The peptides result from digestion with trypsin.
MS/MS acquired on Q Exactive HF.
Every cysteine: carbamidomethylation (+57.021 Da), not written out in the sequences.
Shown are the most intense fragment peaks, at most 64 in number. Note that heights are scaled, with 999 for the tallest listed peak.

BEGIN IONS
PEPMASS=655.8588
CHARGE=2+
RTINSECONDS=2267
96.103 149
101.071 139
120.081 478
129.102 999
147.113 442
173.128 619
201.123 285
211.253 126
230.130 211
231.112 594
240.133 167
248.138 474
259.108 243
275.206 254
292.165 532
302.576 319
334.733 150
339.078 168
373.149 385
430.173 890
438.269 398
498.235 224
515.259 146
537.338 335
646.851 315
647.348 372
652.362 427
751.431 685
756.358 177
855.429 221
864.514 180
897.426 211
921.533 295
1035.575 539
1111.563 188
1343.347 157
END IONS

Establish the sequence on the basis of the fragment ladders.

The precursor at m/z 655.8588, charge 2+, has a neutral mass of 1309.703 Da.

y series from the C-terminal end, starting value H2O + H+ (19.018):
y1 147.113: +128.095 = K
y2 275.206: +128.093 = K
y3 438.269: +163.063 = Y
y4 537.338: +99.069 = V
y5 652.362: +115.024 = D
y6 751.431: +99.069 = V
y7 864.514: +113.083 = L/I
y8 921.533: +57.019 = G
y9 1035.575: +114.042 = N
Going from the last y ion to the whole peptide (MH+): 275.14 = a gap consistent with F + Q, or K + M(+15.99)

Result: (275.14 Da)NGLVDVYKK, incomplete where a mass is shown. Leu and Ile weigh the same, so both are written L.

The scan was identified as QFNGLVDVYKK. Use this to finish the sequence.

275.14: QF, 275.127 by calculation
Calculated mass 1309.703 Da; observed 1309.703 Da.

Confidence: confident
Assigned peaks:
| m/z | ion |
|---|---|
| 101.071 | a1 |
| 120.081 | imm. F |
| 129.102 | y1-H2O |
| 147.113 | y1 |
| 248.138 | a2 |
| 259.108 | b2-NH3 |
| 275.206 | y2 |
| 292.165 | YK internal |
| 373.149 | b3-NH3 |
| 430.173 | b4-NH3 |
| 438.269 | y3 |
| 537.338 | y4 |
| 646.851 | precursor-H2O++ |
| 647.348 | precursor-NH3++ |
| 652.362 | y5 |
| 751.431 | y6 |
| 756.358 | b7-H2O |
| 855.429 | b8-H2O |
| 864.514 | y7 |
| 921.533 | y8 |
| 1035.575 | y9 |